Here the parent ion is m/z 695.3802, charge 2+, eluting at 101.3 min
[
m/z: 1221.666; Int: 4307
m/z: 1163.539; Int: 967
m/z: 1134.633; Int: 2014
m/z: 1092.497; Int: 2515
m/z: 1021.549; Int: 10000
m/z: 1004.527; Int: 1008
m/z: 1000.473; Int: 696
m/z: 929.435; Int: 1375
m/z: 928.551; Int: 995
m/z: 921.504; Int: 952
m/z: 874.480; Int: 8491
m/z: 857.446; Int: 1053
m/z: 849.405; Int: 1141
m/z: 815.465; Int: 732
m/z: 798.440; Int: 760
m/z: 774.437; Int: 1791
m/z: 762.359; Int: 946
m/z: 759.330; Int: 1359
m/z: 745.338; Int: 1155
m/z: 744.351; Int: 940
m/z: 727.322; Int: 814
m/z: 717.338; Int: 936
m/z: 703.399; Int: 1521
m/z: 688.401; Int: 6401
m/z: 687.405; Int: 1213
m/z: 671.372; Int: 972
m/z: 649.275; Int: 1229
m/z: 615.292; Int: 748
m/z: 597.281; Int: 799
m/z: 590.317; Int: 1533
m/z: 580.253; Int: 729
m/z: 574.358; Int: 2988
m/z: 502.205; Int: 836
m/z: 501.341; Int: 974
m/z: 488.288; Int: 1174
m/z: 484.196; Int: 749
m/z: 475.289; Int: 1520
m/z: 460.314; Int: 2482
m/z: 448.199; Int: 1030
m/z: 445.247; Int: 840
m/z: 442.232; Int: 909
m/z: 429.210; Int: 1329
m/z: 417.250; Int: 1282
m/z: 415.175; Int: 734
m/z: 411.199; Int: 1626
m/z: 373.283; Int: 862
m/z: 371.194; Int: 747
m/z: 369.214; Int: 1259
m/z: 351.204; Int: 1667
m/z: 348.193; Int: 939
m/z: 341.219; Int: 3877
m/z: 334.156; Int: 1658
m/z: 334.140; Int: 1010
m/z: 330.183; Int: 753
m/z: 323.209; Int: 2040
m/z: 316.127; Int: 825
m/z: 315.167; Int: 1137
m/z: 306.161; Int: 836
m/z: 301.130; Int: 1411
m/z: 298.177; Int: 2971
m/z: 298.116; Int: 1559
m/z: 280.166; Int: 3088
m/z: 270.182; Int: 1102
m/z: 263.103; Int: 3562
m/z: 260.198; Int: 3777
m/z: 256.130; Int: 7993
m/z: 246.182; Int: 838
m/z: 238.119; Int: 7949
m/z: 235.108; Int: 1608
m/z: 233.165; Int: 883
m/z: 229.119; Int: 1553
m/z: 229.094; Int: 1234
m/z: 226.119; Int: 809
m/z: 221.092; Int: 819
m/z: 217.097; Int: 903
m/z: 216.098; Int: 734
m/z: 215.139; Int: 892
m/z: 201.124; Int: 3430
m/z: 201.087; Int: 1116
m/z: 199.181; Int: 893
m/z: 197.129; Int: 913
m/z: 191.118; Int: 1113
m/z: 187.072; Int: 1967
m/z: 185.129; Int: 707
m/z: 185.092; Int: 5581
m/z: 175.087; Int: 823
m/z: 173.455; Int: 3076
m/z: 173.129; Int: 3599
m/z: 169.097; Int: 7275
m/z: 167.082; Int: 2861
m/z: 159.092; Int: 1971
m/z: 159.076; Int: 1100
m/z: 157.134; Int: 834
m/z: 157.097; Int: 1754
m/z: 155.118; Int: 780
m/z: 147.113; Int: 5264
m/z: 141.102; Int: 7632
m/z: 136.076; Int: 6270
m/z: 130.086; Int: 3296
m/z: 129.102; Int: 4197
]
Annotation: 129.10 = y1-18; 130.09 = y1-17; 141.10 = a2; 147.11 = y1; 157.10 = internal PS-28; 159.09 = imm W; 167.08 = internal PS-18; 169.10 = b2; 173.13 = internal SI-28; 185.09 = internal PS; 201.12 = internal SI; 229.09 = internal NN; 238.12 = b3-18; 256.13 = b3; 260.20 = y2; 280.17 = internal PSI-18; 298.12 = internal NNS-18; 298.18 = internal PSI; 301.13 = internal WN; 306.16 = internal FW-28; 315.17 = internal NSL; 316.13 = internal NNS; 330.18 = internal SIF-18; 334.16 = internal FW; 341.22 = a4; 348.19 = internal SIF; 351.20 = b4-18; 369.21 = b4; 373.28 = y3; 415.18 = internal WNN; 429.21 = internal NNSL; 445.25 = internal PSIF; 448.20 = internal FWN; 460.31 = y4; 502.21 = internal WNNS; 574.36 = y5; 671.37 = y6-17; 688.40 = y6; 857.45 = y7-17; 874.48 = y7; 1004.53 = y8-17; 1021.55 = y8; 1134.63 = y9; 1221.67 = y10
Sequences that fit:
- APSIFWNNSLIK (99%)
Modifications: none; Formula: C66H100N16O17; Share of listed intensity explained: 66%; Bonds covered: 10 of 11; Protein's organism: Fusobacterium nucleatum; Observed mass: 1388.746 Da; Residues whose order the peaks leave open: A1-P2

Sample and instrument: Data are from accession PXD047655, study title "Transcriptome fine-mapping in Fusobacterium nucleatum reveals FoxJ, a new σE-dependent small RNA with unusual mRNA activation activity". organism=Fusobacterium nucleatum subsp. nucleatum ATCC 23726. The sample: strain: ATCC 23726; material: cells; genome: NZ_CP028109.1. The peptides result from digestion with trypsin. MS instrument: Orbitrap Fusion | fragmentation: HCD.